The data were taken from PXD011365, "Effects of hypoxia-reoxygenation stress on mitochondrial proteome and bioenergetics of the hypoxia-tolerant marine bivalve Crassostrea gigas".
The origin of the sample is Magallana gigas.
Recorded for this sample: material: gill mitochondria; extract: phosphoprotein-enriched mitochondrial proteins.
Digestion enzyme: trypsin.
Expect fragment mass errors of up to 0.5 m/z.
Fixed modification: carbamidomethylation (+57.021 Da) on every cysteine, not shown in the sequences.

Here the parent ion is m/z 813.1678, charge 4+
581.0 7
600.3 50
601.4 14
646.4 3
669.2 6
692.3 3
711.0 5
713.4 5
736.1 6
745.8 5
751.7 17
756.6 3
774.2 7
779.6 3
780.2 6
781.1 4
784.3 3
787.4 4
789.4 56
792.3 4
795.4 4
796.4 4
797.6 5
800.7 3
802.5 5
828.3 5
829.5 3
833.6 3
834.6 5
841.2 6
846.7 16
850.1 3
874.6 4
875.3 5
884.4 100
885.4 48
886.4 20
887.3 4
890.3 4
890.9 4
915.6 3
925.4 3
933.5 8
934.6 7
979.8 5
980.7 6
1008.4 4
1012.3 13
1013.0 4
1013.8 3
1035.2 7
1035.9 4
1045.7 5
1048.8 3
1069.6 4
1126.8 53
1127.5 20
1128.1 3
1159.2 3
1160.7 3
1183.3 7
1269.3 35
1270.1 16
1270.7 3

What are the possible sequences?
* LPPEVANLVNLMEMDISRNDIGDIPENIK, 99%

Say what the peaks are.
600.3: y5
601.4: y5 isotope
713.4: y6
828.3: y7
829.5: y7 isotope
933.5: b9
1012.3: b18²⁺
1126.8: b20²⁺
1160.7: b11
1269.3: b23²⁺

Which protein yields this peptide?
Protein lap4 (CGI_10025025, K1QIL3), residues 75 to 103.

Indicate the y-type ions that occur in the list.
y5, y6 and y7.

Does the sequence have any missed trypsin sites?
Yes: after R18 (1 in all).

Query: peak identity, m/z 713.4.
m/z 713.4, ion y6, the last 6 residues (IPENIK), charge 1+.